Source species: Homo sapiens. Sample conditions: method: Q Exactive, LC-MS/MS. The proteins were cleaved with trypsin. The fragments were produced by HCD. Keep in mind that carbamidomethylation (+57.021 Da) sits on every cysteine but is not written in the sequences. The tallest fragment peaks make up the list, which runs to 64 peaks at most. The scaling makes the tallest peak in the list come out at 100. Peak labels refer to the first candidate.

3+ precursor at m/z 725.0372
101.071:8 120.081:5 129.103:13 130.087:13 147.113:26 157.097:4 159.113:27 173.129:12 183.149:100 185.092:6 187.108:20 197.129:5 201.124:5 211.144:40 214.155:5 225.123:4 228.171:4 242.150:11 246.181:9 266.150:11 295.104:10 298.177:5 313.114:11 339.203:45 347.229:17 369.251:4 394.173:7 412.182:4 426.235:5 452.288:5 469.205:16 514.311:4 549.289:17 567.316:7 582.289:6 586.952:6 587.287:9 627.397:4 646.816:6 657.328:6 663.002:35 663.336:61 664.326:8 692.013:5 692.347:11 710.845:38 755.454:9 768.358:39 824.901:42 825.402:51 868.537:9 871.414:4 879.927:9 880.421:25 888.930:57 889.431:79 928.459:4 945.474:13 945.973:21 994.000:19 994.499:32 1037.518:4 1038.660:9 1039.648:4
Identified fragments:
| m/z | ion |
|---|---|
| 147.113 | y1 +K |
| 246.181 | y2 +V |
| 347.229 | y3 +T |
| 549.289 | y5 +SD |
| 646.816 | y11^2+ |
| 710.845 | y13^2+ +GA |
| 768.358 | y14^2+ +D |
| 824.901 | y15^2+ +I |
| 888.930 | y16^2+ +Q |
| 945.474 | y17^2+ +I |
| 994.000 | y18^2+ +P |
| 663.002 | y18^3+ |
| 1037.518 | y19^2+ +S |
| 692.013 | y19^3+ |
| 187.108 | b2 +VS |
| 129.103 | y1-H2O |
| 130.087 | y1-NH3 |
| 228.171 | y2-H2O |
| 879.927 | y16-H2O^2+ |
| 880.421 | y16-NH3^2+ |
| 266.150 | b3-H2O |
| 159.113 | a2 |
| 298.177 | internal-SPI |
| 339.203 | internal-PIQ |
| 426.235 | internal-SPIQ |
| 452.288 | internal-PIQI |
| 567.316 | internal-PIQID |
| 101.071 | Imm-Q |
| 663.336 | y18^3+ M+1 |
| 692.347 | y19^3+ M+1 |
| 825.402 | y15^2+ M+1 |
| 889.431 | y16^2+ M+1 |
| 945.973 | y17^2+ M+1 |
| 994.499 | y18^2+ M+1 |
Suggested sequence: VSPIQIDGAGRTWQDSDTVK, probability 0.99
Formula: C93H149N27O33
Bond coverage: 12 of 19
From protein: Torsin-1A-interacting protein 2 (TOR1AIP2, Q8NFQ8)
Protein positions: 325-344
Organism: Homo sapiens
Precursor neutral mass: 2172.090 Da
Order taken from the database: G8-A9, G10-D15, S16-D17